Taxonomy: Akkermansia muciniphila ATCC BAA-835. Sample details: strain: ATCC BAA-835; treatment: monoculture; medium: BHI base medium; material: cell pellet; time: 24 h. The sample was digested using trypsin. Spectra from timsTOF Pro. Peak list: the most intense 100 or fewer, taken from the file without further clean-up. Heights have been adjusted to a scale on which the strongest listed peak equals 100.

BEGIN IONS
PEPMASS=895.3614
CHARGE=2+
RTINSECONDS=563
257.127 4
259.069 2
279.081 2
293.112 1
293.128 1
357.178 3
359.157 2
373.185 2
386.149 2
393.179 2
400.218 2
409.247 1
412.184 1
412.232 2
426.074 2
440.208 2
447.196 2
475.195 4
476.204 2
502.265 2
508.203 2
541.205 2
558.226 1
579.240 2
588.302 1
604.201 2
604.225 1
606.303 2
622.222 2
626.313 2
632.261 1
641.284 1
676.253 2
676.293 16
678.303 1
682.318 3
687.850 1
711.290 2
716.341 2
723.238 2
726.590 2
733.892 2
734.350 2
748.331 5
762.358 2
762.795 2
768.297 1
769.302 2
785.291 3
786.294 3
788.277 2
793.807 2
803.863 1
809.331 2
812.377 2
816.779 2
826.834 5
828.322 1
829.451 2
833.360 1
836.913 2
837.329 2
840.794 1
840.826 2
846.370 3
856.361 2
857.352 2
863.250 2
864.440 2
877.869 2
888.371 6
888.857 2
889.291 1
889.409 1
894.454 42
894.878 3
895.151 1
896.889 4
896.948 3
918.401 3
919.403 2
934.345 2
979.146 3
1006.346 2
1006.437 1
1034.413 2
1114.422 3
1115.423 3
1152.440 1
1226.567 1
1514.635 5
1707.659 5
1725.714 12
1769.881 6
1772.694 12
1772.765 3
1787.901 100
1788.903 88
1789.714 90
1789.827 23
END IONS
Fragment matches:
259.069 b2-NH3
386.149 b3-H2O
393.179 y3
447.196 a4
475.195 b4
508.203 y4
579.240 y5
604.225 b5-H2O
622.222 b5
676.293 y6
785.291 b6
786.294 b6 isotope
918.401 y9
919.403 y9 isotope
1114.422 b10
1115.423 b10 isotope
1514.635 y14
1789.714 p
Ranking:
  M(ox)QQAM(ox)YSGNAPADMDK	good
Modified residues: oxidation on M1 and oxidation on M5
Molecular formula: C71H112N20O28S3
Intensity explained: 25%
Bonds covered: 9 of 15
From protein: Trigger factor (tig, B2UQZ3)
Position in protein: 327-342
Order taken from the database: M1-Q2, Q3-A4, G8-A10, M14-K16